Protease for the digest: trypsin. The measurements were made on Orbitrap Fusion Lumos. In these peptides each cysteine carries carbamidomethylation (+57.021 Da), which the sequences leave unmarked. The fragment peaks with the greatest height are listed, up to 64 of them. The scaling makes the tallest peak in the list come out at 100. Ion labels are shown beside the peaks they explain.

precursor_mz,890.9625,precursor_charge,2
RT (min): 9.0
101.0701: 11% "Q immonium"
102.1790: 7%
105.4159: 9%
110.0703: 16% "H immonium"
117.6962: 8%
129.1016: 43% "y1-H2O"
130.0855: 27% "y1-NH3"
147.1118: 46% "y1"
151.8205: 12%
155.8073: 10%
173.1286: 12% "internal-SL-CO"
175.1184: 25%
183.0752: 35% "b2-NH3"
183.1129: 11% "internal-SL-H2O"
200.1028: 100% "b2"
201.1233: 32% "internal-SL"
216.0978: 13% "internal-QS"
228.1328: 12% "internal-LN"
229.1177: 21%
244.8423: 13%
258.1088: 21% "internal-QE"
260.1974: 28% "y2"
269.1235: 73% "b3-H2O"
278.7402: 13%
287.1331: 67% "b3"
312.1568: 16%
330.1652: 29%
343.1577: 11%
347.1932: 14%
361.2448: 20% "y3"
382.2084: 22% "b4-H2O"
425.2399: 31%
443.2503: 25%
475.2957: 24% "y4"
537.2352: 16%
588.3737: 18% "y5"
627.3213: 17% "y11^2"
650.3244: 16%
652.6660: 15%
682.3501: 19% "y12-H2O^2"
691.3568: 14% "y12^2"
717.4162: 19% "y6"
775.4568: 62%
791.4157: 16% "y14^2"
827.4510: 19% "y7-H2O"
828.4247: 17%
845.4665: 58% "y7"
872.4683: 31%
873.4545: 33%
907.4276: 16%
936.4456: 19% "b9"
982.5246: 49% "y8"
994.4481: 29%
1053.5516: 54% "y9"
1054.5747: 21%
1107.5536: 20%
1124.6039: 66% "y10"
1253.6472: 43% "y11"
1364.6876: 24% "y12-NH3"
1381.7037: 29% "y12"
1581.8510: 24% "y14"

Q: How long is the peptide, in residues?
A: The peptide has 16 residues.

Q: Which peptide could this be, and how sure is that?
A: AQSLQEAAHQELNTLK
Confidence: 0.99

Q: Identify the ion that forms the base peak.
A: That's b2 at m/z 200.1028, in other words the first 2 residues (AQ), charge 1+.